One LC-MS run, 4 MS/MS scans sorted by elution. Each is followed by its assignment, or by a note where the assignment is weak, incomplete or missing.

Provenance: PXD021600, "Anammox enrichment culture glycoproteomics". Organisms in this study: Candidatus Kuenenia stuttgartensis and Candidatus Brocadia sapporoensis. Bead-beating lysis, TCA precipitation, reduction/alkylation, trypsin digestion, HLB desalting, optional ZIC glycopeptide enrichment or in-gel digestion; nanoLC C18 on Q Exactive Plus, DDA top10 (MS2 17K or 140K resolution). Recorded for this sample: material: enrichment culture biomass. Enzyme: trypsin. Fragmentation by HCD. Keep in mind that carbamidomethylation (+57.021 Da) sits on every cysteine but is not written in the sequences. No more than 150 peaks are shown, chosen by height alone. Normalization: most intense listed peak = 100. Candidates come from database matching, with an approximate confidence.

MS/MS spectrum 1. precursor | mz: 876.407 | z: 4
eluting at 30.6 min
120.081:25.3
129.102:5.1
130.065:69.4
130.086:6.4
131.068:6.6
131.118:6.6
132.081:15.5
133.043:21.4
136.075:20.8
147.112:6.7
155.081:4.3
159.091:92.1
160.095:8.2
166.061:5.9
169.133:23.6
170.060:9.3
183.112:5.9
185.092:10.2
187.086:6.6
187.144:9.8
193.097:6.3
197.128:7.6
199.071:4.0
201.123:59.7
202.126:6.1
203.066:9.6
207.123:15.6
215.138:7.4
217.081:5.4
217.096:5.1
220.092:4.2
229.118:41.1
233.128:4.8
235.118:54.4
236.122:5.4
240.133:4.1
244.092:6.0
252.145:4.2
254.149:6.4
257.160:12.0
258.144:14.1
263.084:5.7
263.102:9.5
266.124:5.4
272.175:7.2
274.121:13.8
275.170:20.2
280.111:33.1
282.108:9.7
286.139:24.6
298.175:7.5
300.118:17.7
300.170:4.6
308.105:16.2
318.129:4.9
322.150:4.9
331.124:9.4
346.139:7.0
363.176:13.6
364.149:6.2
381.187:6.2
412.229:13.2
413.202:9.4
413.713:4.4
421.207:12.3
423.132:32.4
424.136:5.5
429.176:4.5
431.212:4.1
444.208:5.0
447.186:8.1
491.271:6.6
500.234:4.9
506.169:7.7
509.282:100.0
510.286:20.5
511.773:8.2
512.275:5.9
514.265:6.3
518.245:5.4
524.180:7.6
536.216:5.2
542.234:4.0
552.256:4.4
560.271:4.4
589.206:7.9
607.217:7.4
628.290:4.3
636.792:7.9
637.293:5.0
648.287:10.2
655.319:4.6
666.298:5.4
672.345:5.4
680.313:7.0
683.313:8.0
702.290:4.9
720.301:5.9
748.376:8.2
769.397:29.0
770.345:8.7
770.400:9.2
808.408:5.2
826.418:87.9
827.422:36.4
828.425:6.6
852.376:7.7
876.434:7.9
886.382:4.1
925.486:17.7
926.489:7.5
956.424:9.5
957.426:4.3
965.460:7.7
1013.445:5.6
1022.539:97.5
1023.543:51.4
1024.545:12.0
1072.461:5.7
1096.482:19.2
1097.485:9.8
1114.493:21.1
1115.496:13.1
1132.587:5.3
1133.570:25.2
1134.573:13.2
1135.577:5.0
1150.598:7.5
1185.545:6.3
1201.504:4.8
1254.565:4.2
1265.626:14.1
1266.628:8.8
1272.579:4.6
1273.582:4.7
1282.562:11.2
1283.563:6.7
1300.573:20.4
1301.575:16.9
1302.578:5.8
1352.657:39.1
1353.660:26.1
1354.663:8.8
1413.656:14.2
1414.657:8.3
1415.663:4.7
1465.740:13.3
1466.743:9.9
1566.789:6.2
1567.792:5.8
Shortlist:
1) VEGYPHSWGTWICFDTTLSDQPVGPYPHQK | 0.99
Matched intensity: 82%
Backbone bonds with an ion: 24 of 29
Stretches of unproven order: V1-E2, Y4-H6, F14-T16
Peak annotations:
120.081 Imm-F
129.102 y1-H2O
130.086 y1-NH3
133.043 Imm-C(cam)
136.075 Imm-Y
147.112 y1
155.081 GP internal
159.091 Imm-W
160.095 Imm-W isotope
169.133 PV-CO internal
187.144 TL-CO internal
197.128 PV internal
199.071 DT-H2O internal
201.123 a2
202.126 a2 isotope
203.066 SD internal
207.123 PH-CO internal
215.138 TL internal
217.081 DT internal
229.118 b2
235.118 PH internal
236.122 PH internal isotope
244.092 DQ internal
254.149 PVG internal
257.160 y2-H2O
258.144 a3
263.102 FD internal
266.124 HQ internal
272.175 WI-CO internal
274.121 IC internal
275.170 y2
280.111 CF-CO internal
286.139 b3
300.118 DTT-H2O internal
300.170 WI internal
308.105 CF internal
318.129 DTT internal
322.150 PHS internal
331.124 SDQ internal
346.139 FDT-H2O internal
363.176 PHQ internal
364.149 FDT internal
412.229 y3
413.713 y7++
423.132 CFD internal
424.136 CFD internal isotope
431.212 DTTL internal
444.208 LSDQ internal
447.186 EGYP internal
491.271 y4-H2O
509.282 y4
510.286 y4 isotope
511.773 y9++
512.275 y9++ isotope
514.265 PVGPY internal
524.180 CFDT internal
536.216 ICFD internal
655.319 y5-NH3
666.298 PHSWGT internal
672.345 y5
683.313 b6
769.397 y6
770.345 b7
770.400 y6 isotope
826.418 y7
827.422 y7 isotope
828.425 y7 2nd isotope
925.486 y8
926.489 y8 isotope
956.424 b8
957.426 b8 isotope
965.460 y17++
1013.445 b9
1022.539 y9
1023.543 y9 isotope
1024.545 y9 2nd isotope
1096.482 b10-H2O
1097.485 b10-H2O isotope
1114.493 b10
1115.496 b10 isotope
1133.570 y10-NH3
1134.573 y10-NH3 isotope
1135.577 y10-NH3 2nd isotope
1150.598 y10
1265.626 y11
1266.628 y11 isotope
1272.579 a11
1273.582 a11 isotope
1282.562 b11-H2O
1283.563 b11-H2O isotope
1300.573 b11
1301.575 b11 isotope
1302.578 b11 2nd isotope
1352.657 y12
1353.660 y12 isotope
1354.663 y12 2nd isotope
1413.656 b12
1414.657 b12 isotope
1415.663 b12 2nd isotope
1465.740 y13
1466.743 y13 isotope
1566.789 y14
1567.792 y14 isotope

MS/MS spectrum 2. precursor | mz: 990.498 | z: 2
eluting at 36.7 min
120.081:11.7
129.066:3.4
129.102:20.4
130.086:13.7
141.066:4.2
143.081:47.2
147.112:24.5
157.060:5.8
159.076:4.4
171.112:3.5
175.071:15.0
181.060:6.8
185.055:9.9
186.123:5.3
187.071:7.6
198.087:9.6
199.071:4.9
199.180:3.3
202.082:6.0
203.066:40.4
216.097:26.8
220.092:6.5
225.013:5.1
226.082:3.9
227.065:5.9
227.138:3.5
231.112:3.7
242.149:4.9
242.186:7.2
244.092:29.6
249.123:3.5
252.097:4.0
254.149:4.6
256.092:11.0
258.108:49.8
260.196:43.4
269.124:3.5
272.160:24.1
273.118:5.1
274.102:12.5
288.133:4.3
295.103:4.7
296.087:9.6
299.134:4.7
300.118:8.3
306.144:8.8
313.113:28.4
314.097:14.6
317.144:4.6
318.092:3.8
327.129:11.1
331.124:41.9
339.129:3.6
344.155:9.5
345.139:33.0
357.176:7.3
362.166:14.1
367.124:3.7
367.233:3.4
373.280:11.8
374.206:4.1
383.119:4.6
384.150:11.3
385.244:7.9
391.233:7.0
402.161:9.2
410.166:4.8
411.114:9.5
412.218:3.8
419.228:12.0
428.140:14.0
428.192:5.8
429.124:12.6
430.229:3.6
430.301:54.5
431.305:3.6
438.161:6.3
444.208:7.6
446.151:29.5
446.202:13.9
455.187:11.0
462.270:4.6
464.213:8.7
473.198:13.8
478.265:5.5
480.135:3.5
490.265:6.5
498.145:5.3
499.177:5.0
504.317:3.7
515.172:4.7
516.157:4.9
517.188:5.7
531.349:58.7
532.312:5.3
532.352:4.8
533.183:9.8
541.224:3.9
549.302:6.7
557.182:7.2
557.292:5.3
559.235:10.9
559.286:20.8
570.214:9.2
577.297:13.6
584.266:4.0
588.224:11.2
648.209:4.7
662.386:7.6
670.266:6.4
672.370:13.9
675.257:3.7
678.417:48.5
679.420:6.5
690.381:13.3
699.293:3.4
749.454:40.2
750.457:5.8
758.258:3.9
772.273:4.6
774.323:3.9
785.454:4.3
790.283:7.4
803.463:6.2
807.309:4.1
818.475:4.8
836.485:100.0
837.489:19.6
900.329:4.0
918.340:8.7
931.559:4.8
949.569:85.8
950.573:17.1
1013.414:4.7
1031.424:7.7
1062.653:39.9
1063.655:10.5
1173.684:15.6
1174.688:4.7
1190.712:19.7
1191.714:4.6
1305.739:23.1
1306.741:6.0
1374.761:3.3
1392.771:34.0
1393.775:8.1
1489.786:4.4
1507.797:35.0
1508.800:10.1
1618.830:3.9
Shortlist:
1) AADSQDSDQLLSAFTGLLK | 0.99
Matched intensity: 75%
Backbone bonds with an ion: 17 of 18
Stretches of unproven order: none
Peak annotations:
120.081 Imm-F
129.102 y1-H2O
130.086 y1-NH3
141.066 SA-H2O internal
143.081 b2
147.112 y1
159.076 SA internal
171.112 GL internal
175.071 DS-CO internal
185.055 DS-H2O internal
187.071 AD internal
198.087 SQ-H2O internal
203.066 DS internal
216.097 SQ internal
231.112 FT-H2O internal
242.149 QL internal
242.186 y2-H2O
244.092 QD internal
249.123 FT internal
254.149 LSA-H2O internal
256.092 ADS-H2O internal
258.108 b3
260.196 y2
272.160 LSA internal
274.102 ADS internal
288.133 SAF-H2O internal
306.144 SAF internal
313.113 DSQ-H2O internal
317.144 a4
318.092 DSD internal
327.129 b4-H2O
331.124 DSQ internal
345.139 b4
357.176 DQL internal
373.280 y3
385.244 LLSA internal
402.161 ADSQ internal
419.228 LSAF internal
430.301 y4
431.305 y4 isotope
444.208 SDQL internal
446.151 DSQD internal
455.187 b5-H2O
473.198 b5
531.349 y5
532.352 y5 isotope
570.214 b6-H2O
588.224 b6
675.257 b7
678.417 y6
679.420 y6 isotope
749.454 y7
750.457 y7 isotope
772.273 b8-H2O
790.283 b8
818.475 y8-H2O
836.485 y8
837.489 y8 isotope
900.329 b9-H2O
918.340 b9
931.559 y9-H2O
949.569 y9
950.573 y9 isotope
1013.414 b10-H2O
1031.424 b10
1062.653 y10
1063.655 y10 isotope
1173.684 y11-NH3
1174.688 y11-NH3 isotope
1190.712 y11
1191.714 y11 isotope
1305.739 y12
1306.741 y12 isotope
1374.761 y13-H2O
1392.771 y13
1393.775 y13 isotope
1489.786 y14-H2O
1507.797 y14
1508.800 y14 isotope
1618.830 y15-NH3

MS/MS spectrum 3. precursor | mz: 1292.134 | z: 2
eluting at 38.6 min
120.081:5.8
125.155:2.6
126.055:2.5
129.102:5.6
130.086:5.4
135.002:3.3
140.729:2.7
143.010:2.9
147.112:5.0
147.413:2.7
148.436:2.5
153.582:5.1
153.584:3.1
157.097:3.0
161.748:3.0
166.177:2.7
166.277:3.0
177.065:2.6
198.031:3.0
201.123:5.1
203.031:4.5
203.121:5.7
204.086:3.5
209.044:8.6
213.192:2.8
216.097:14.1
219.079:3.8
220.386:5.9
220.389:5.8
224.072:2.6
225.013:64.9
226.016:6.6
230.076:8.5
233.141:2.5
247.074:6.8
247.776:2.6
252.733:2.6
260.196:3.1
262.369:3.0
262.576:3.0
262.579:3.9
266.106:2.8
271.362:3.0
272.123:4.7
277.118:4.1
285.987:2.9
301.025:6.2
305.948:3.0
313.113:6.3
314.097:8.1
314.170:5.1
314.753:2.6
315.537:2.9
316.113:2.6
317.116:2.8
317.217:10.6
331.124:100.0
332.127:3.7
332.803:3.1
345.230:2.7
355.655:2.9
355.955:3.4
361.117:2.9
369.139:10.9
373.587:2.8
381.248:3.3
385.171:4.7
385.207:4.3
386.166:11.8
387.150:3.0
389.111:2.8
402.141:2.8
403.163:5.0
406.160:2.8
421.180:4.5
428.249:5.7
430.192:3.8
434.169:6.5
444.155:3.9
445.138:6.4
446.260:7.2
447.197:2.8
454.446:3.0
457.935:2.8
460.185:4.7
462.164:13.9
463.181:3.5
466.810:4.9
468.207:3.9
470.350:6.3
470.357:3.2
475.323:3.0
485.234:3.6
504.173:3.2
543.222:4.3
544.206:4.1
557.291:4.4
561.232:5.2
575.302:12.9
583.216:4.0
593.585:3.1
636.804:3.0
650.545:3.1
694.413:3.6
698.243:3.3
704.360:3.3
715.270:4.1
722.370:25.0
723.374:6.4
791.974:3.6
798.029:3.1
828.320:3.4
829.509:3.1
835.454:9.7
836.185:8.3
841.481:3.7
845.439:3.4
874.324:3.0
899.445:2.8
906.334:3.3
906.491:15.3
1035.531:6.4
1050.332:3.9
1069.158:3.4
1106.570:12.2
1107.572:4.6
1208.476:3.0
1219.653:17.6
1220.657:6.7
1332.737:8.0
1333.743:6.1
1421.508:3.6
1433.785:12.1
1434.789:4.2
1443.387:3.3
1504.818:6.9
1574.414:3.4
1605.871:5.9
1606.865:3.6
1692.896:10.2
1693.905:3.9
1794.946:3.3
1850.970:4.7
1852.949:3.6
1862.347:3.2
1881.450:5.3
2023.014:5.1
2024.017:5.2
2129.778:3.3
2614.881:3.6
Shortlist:
1) TNDMVGDGTSTATILAEAIFEEGLK | 0.75
2) TNDMVGDGTSTATLLAEAIFEEGLK | 0.15
Mass alone cannot separate the I and L versions.
Peak annotations for the first candidate:
120.081 Imm-F
129.102 y1-H2O
130.086 y1-NH3
147.112 y1
157.097 VG internal
216.097 b2
219.079 DM-CO internal
230.076 ND internal
247.074 DM internal
260.196 y2
272.123 VGD internal
277.118 FE internal
313.113 b3-H2O
314.097 b3-NH3
314.170 LAE internal
316.113 EEG internal
317.217 y3
331.124 b3
332.127 b3 isotope
361.117 NDM internal
385.207 LAEA internal
403.163 DMVG internal
406.160 FEE internal
428.249 y4-H2O
434.169 a4
444.155 b4-H2O
445.138 b4-NH3
446.260 y4
460.185 NDMV internal
462.164 b4
463.181 FEEG internal
543.222 b5-H2O
544.206 b5-NH3
557.291 y5-H2O
561.232 b5
575.302 y5
704.360 y6-H2O
715.270 b7-H2O
722.370 y6
723.374 y6 isotope
835.454 y7
874.324 b9-NH3
906.491 y8
1035.531 y9
1106.570 y10
1107.572 y10 isotope
1219.653 y11
1220.657 y11 isotope
1332.737 y12
1333.743 y12 isotope
1433.785 y13
1434.789 y13 isotope
1504.818 y14
1605.871 y15
1606.865 y15 isotope
1692.896 y16
1693.905 y16 isotope
1850.970 y18
2023.014 y20
2024.017 y20 isotope

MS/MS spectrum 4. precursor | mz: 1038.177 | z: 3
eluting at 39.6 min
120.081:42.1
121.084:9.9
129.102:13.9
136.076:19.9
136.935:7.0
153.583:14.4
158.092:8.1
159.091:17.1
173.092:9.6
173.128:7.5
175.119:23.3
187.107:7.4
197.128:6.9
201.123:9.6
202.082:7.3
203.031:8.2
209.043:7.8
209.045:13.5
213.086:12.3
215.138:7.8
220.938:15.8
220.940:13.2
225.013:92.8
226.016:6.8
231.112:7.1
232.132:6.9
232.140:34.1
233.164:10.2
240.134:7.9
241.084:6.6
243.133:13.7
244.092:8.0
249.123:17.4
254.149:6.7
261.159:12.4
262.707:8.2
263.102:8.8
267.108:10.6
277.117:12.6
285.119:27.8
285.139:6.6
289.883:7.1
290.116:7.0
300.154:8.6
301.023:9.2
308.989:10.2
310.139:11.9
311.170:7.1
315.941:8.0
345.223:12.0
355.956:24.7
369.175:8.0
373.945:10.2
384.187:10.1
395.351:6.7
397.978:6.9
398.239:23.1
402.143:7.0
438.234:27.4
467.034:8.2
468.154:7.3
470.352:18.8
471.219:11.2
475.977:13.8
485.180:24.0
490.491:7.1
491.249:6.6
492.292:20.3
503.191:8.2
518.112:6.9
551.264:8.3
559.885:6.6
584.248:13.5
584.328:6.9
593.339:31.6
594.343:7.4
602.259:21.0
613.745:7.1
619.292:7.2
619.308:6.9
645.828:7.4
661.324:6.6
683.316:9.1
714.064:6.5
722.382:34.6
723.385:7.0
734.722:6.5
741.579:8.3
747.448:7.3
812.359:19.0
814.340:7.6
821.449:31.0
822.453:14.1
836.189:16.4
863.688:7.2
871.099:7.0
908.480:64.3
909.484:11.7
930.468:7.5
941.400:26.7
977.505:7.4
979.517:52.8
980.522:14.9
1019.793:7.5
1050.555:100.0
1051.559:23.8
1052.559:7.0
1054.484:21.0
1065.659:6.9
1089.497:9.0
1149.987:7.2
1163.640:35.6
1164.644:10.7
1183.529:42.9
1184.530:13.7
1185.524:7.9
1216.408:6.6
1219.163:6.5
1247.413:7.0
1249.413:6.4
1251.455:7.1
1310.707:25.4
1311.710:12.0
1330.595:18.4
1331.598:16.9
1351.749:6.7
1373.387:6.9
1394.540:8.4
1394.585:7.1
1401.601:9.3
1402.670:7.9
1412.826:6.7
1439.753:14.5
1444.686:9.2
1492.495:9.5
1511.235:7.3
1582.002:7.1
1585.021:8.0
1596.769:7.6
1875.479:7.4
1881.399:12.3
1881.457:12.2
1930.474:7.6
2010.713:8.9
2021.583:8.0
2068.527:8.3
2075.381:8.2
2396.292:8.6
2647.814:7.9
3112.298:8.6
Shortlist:
1) SGGTVSMPPDKMNEELEFIAASVETFIGR | 0.90
Matched intensity: 38%
Backbone bonds with an ion: 14 of 28
Stretches of unproven order: S1-G3, T4-L16
Peak annotations:
120.081 Imm-F
121.084 Imm-F isotope
158.092 y1-NH3
175.119 y1
202.082 b3
232.140 y2
285.119 b4-H2O
310.139 PPD internal
345.223 y3
384.187 b5-H2O
438.234 PPDK internal
471.219 b6-H2O
491.249 ETFI internal
492.292 y4
593.339 y5
594.343 y5 isotope
602.259 b7-H2O
683.316 PPDKMN internal
722.382 y6
723.385 y6 isotope
821.449 y7
822.453 y7 isotope
908.480 y8
909.484 y8 isotope
979.517 y9
980.522 y9 isotope
1050.555 y10
1051.559 y10 isotope
1052.559 y10 2nd isotope
1163.640 y11
1164.644 y11 isotope
1310.707 y12
1311.710 y12 isotope
1439.753 y13